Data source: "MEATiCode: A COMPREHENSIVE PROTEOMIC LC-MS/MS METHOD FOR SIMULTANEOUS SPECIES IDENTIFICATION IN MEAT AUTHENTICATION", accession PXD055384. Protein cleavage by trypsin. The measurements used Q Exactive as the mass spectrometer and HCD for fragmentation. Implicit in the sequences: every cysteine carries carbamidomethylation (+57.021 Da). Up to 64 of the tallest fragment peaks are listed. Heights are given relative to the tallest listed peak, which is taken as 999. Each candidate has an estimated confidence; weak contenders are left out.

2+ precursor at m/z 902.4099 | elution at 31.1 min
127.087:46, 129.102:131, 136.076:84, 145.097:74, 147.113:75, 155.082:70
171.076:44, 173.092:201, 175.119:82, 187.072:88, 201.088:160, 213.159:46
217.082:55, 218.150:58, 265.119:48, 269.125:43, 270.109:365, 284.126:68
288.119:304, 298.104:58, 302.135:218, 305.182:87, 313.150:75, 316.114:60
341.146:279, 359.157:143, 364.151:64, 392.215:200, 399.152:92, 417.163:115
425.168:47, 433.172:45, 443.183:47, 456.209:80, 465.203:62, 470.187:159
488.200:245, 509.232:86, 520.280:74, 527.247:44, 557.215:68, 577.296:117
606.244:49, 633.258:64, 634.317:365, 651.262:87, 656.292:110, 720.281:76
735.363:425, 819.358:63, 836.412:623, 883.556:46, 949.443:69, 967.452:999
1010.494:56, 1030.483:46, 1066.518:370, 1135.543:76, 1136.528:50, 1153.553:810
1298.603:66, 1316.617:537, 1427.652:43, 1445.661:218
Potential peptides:
1. ADTAEYSVMTTGGQSSAK, probability 99%
PTMs: none; Elemental formula: C73H118N20O31S; Calculated mass: 1802.7993 Da; Mass error: +3.3 ppm; Matched intensity: 85%; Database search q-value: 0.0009; Neutral mass: 1802.805 Da; Stretches of unproven order: A1-D2, G13-Q14
Ion assignments: y1 at 147.113, y2 at 218.150, y3 at 305.182, y4 at 392.215, y6 at 577.296, y7 at 634.317, y8 at 735.363, y9 at 836.412, y10 at 967.452, y11 at 1066.518, y12 at 1153.553, y13 at 1316.617, y14 at 1445.661, b2 at 187.072, b3 at 288.119, b4 at 359.157, b5 at 488.200, b6 at 651.262, y1-H2O at 129.102, y10-H2O at 949.443, y12-H2O at 1135.543, y12-NH3 at 1136.528, y13-H2O at 1298.603, y14-H2O at 1427.652, b3-H2O at 270.109, b4-H2O at 341.146, b5-H2O at 470.187, b6-H2O at 633.258, b7-H2O at 720.281, b8-H2O at 819.358, internal-TA-CO at 145.097, internal-TA-H2O at 155.082, internal-TA at 173.092, internal-AE at 201.088, internal-DT at 217.082, internal-TAE-H2O at 284.126, internal-TAE at 302.135, internal-AEY at 364.151, internal-DTAE at 417.163, imm Y at 136.076